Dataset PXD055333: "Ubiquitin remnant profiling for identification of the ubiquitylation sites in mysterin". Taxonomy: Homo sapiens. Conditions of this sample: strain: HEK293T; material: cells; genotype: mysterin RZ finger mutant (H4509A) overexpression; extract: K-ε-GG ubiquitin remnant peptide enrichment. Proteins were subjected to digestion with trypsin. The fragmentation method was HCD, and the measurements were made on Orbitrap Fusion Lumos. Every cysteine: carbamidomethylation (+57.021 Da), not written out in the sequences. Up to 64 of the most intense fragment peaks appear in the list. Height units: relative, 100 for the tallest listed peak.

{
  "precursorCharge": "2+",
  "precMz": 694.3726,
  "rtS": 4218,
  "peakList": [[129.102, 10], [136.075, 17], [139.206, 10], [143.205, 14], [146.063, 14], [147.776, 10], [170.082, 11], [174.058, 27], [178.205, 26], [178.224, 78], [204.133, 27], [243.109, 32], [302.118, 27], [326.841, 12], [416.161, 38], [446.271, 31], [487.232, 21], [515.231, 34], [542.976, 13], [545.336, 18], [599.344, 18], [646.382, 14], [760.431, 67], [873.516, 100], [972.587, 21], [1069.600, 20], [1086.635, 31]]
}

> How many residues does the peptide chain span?
Peptide length = 11 residues.

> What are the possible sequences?
(ac)-MQNVINTVK(gg)GK
Match confidence: 99%

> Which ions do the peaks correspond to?
- y1-H2O, 129.10
- a1, 146.06
- b1, 174.06
- y2, 204.13
- internal QN, 243.11
- b2, 302.12
- b3, 416.16
- y3, 446.27
- a4, 487.23
- b4, 515.23
- y4, 545.34
- y10-NH3++, 599.34
- y5, 646.38
- y6, 760.43
- y7, 873.52
- y8, 972.59
- y9-NH3, 1069.60
- y9, 1086.64

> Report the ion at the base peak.
Identity of m/z 873.516: y7 - the last 7 residues (INTVKGK), charge 1+.

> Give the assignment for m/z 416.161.
That's b3 at m/z 416.161, in other words the first 3 residues (MQN), charge 1+.

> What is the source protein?
Ubiquitin-like-conjugating enzyme ATG3 (ATG3, Q9NT62), residues 1 to 11.